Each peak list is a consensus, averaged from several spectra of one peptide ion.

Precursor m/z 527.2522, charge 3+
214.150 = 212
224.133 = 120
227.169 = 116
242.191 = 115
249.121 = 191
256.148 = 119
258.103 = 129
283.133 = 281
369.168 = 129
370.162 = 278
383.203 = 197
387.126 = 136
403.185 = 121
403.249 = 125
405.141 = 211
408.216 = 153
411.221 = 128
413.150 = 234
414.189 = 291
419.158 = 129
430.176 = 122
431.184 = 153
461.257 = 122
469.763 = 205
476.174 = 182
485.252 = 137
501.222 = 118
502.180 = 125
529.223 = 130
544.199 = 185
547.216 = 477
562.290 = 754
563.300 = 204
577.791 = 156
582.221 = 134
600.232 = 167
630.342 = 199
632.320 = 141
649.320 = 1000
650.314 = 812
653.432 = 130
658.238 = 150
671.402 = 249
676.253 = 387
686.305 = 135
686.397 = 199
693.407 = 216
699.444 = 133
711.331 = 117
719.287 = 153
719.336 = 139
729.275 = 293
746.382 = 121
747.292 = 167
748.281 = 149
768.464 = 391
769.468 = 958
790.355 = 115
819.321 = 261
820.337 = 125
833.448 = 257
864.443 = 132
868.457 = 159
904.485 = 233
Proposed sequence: SAMDAAEAALSGNKPF, 99%
Share of listed intensity explained: 41% | Order not fixed by the main ion series: S1-A2, M3-D4, A9-L10, G12-F16
Annotation: y6 (649.320), b14-H2O^2 (650.314), y5 (562.290), b6 (547.216), b7 (676.253), b8-H2O (729.275), y8 (833.448), y9 (904.485), b4 (405.141), y5 M+1 (563.300), b5 (476.174), b8 (747.292), y8-H2O^2 (408.216), a8 (719.287), b7-H2O (658.238), b4-H2O (387.126), int DAA (258.103), y14^2 (711.331)

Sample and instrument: In terms of species, the sample is from Zea mays. The peptide ions were fragmented by CID.